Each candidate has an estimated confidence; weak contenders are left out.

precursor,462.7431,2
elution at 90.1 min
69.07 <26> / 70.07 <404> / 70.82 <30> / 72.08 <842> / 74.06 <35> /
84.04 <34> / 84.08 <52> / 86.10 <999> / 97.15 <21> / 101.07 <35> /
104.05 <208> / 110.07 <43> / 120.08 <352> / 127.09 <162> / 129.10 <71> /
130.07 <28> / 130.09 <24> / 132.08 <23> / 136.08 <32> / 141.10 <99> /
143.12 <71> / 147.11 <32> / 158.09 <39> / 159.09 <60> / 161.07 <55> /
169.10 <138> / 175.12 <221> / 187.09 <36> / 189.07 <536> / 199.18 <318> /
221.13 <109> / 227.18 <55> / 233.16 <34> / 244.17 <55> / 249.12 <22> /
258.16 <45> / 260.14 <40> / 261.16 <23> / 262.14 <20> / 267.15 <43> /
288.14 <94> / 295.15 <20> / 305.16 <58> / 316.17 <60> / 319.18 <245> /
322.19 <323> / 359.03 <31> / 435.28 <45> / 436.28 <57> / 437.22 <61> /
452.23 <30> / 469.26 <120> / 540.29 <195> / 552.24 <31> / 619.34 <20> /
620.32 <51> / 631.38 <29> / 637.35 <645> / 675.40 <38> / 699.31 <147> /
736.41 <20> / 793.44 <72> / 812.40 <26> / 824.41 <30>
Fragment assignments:
| m/z | ion |
|---|---|
| 175.12 | y(1)+ +R |
| 322.19 | y(2)+ +F |
| 469.26 | y(3)+ +F |
| 540.29 | y(4)+ +A |
| 637.35 | y(5)+ +P |
| 319.18 | y(5)++ |
| 736.41 | y(6)+ +V |
| 793.44 | y(7)+ +G |
| 189.07 | b(2)+ +MG |
| 288.14 | b(3)+ +V |
| 158.09 | y(1)-NH3+ |
| 305.16 | y(2)-NH3+ |
| 452.23 | y(3)-NH3+ |
| 262.14 | y(4)-NH3++ |
| 620.32 | y(5)-NH3+ |
| 161.07 | a(2)+ |
| 260.14 | a(3)+ |
| 141.10 | internal-PA-CO |
| 169.10 | internal-PA |
| 267.15 | internal-FF-CO |
| 295.15 | internal-FF |
| 316.17 | internal-PAF |
| 70.07 | imm(P) |
| 72.08 | imm(V) |
| 104.05 | imm(M) |
| 120.08 | imm(F) |
Leading candidate: MGVPAFFR
Estimated confidence: almost certain
Could also be: none in contention
Mods: none
Elemental formula: C44H65N11O9S
Calculated mass: 923.4687 Da
Cleavages seen: 7 of 7
Protein: 5'-3' exoribonuclease 2 (Xrn2, Q9DBR1)
Protein positions: 1-8
Organism: Mus musculus
Stretches of unproven order: none

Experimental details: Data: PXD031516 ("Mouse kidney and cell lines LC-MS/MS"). The sample was prepared from Mus musculus. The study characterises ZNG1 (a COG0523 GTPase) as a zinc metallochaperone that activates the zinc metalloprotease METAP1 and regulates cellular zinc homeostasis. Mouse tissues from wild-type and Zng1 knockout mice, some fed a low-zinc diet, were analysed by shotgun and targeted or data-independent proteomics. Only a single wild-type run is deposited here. Sample details: genotype: wild type. The proteins were cleaved with trypsin. Fragmented using HCD.